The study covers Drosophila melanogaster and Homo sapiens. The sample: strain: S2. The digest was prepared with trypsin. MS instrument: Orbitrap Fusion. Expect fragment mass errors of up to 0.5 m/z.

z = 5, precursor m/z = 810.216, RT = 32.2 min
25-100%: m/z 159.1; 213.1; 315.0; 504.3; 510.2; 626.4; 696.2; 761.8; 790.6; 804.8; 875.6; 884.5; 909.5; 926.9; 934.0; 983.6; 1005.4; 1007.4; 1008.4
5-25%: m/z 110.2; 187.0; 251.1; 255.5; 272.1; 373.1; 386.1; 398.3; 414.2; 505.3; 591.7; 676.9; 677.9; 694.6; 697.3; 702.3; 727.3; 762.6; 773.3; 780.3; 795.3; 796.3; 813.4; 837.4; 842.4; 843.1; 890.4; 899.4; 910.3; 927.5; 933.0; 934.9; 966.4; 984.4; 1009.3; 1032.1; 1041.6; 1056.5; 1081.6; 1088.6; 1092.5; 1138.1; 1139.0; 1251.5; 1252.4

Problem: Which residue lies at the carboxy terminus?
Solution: Arginine (R).

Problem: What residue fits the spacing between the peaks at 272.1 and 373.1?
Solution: The gap amounts to 101.0; the matching residue is threonine (T) at residue mass 101.0.

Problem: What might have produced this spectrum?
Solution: VSGGLVDDDHRPFLDENVPVLHLVATPFPDVWHTPR (99%)

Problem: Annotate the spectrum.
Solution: 187.0 is b2, 272.1 is y2, 373.1 is y3, 386.1 is a5, 398.3 is y6++, 414.2 is b5, 504.3 is y8++, 510.2 is y4, 626.4 is y10++, 676.9 is y11++, 696.2 is y5, 697.3 is y5 13C, 761.8 is y13++, 795.3 is y6, 804.8 is b22+++, 934.0 is b17++ or y24+++, 966.4 is y25+++, 983.6 is b18++, 1007.4 is y8, 1008.4 is y8 13C, 1032.1 is b19++, 1041.6 is y18++, 1081.6 is b20++, 1138.1 is b21++, 1251.5 is y10, 1252.4 is y10 13C

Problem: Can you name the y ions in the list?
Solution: y2, y3, y4, y5, y6, y8, y10, y11, y13, y18 and y25.

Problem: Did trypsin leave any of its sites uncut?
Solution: There are none.

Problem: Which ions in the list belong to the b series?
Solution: b2, b5, b18, b19, b20, b21 and b22.

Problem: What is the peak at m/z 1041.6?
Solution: m/z 1041.6 is assigned as y18++, that is, the last 18 residues (PVLHLVATPFPDVWHTPR), charge 2+.